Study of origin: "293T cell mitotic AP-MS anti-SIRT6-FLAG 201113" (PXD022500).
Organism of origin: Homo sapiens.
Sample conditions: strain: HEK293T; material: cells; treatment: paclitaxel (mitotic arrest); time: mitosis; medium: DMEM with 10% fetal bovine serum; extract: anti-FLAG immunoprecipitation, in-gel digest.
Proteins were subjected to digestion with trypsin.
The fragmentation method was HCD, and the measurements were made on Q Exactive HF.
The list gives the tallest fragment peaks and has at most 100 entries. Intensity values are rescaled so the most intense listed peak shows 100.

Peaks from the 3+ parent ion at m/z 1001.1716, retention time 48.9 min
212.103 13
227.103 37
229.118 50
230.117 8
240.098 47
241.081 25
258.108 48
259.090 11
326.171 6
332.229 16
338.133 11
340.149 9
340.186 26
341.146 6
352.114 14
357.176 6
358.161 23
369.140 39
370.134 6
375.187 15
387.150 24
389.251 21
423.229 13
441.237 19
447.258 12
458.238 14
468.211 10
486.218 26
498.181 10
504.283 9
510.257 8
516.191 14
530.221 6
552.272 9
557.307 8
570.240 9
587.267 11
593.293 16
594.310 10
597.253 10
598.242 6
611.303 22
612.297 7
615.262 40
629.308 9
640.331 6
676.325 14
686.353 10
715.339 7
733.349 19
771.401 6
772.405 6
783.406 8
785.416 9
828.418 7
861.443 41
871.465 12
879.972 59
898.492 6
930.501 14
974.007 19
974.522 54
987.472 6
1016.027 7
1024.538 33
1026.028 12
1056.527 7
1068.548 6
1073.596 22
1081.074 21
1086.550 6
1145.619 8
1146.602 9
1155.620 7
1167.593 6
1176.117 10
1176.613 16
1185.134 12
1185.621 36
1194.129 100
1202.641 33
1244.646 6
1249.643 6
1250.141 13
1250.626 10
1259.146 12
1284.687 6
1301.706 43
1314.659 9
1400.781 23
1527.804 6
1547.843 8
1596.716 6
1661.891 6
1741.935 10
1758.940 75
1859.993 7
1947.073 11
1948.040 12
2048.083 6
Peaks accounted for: y2 at 332.23, y3 at 389.25, y4 at 504.28, y6 at 733.35, y7 at 861.44, y8 at 974.52, y9 at 1073.60, y10 at 1202.64, y11 at 1301.71, y12 at 1400.78, y13 at 1547.84, y14 at 1661.89, y15 at 1758.94, y15 2+ at 879.97, y16 at 1859.99, y16 2+ at 930.50, y17 2+ at 974.01, y18 at 2048.08, y18 2+ at 1024.54, y19 2+ at 1081.07, y21 2+ at 1194.13, b2 at 229.12, b3 at 358.16, b4 at 486.22, b5 at 615.26, y6-H2O at 715.34, y10-NH3 at 1185.62, y11-NH3 at 1284.69, y15-NH3 2+ at 871.47, y18-NH3 2+ at 1016.03, y21-H2O 2+ at 1185.13, y22-NH3 2+ at 1250.14, b3-H2O at 340.15, b4-H2O at 468.21, b5-H2O at 597.25, b5-NH3 at 598.24, a5 at 587.27, int. PN at 212.10, int. EP at 227.10, int. EQ-H2O at 240.10, int. EQ at 258.11, int. PEL at 340.19, int. EEQ-H2O at 369.14, int. EEQ at 387.15, int. PELT at 441.24, int. PNFV at 458.24, int. EEQE at 516.19, int. PNFVV at 557.31, int. PNFVVE at 686.35
Leading candidate: VEEQEPELTSTPNFVVEVIKNDDGK[Carbamidomethyl]K (low); VEEQEPELTSTPNFVVEVIKND[Carbamidomethyl]DGKK (very low); VEEQEPELTSTPNFVVEVIK[Carbamidomethyl]NDDGKK (very low)
Observed mass: 3000.493 Da